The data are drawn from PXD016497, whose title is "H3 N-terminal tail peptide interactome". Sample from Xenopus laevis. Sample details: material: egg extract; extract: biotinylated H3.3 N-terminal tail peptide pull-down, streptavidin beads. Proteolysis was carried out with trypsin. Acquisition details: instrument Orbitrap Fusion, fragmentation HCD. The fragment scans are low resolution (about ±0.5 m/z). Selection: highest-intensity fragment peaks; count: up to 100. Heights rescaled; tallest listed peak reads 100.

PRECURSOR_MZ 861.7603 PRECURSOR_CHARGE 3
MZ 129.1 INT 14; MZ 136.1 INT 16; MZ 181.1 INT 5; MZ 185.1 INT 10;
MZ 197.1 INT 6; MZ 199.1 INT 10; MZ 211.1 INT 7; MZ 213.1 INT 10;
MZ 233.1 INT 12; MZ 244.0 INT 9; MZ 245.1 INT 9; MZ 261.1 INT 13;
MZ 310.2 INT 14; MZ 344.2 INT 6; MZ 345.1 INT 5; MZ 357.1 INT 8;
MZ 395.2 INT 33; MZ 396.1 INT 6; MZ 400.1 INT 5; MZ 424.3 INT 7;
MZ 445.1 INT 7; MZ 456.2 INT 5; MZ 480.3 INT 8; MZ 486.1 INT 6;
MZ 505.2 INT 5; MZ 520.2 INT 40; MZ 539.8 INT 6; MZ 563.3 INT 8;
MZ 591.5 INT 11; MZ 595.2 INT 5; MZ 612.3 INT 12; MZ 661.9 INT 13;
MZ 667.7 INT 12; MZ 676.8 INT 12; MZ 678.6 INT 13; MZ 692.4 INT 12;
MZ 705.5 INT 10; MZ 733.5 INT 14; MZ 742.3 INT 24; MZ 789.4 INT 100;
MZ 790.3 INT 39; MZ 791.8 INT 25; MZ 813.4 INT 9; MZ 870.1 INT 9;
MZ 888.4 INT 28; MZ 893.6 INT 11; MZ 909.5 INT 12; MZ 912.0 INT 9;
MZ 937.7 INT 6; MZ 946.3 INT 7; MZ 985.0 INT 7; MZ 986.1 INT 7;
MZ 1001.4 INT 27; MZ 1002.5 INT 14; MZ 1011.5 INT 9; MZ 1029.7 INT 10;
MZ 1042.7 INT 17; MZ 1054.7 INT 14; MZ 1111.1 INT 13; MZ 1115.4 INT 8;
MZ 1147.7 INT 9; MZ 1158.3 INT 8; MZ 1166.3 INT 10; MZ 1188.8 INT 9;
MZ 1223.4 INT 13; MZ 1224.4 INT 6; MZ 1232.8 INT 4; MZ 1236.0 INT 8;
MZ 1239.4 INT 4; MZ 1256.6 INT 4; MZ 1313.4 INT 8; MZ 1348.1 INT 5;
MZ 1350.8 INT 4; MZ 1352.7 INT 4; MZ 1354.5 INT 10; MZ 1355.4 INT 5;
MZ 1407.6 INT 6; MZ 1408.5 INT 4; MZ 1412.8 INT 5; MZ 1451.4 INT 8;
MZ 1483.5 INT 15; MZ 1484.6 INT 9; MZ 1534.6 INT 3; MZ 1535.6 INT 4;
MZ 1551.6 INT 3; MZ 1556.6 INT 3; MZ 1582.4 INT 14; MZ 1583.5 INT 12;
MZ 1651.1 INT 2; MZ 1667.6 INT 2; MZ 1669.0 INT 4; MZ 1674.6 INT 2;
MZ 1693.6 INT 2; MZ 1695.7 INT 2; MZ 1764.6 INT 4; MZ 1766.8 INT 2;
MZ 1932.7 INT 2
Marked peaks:
* 789.4 = y7
* 520.2 = y4
* 790.3 = y7 M+1
* 395.2 = y7++
* 888.4 = y8
* 1001.4 = y9
* 791.8 = b13++
* 742.3 = b12++
* 136.1 = imm. Y
* 1483.5 = b12
* 129.1 = y1-H2O
* 733.5 = b12-H2O++
* 1002.5 = y9 M+1
* 1054.7 = y18++
* 310.2 = y2
* 1582.4 = b13
* 261.1 = b2
* 692.4 = y6
* 233.1 = a2
* 1583.5 = b13 M+1
* 1354.5 = b11
* 1011.5 = b8 or y17++
* 1484.6 = b12 M+1
* 563.3 = b5
* 1355.4 = b11 M+1
* 1239.4 = b10
* 1695.7 = b14
Proposed peptide: MESQSEYRDIDEVIVPTAPLYK
ID confidence: high
Not ruled out: none in contention
Modified residues: none; Monoisotopic mass: 2582.2574 Da; Matched intensity: 51%; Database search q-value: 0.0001; Neutral mass: 2582.259 Da; Residues whose order the peaks leave open: M1-E2, S3-Q4, E6-I10, T17-A18, P19-L20, Y21-K22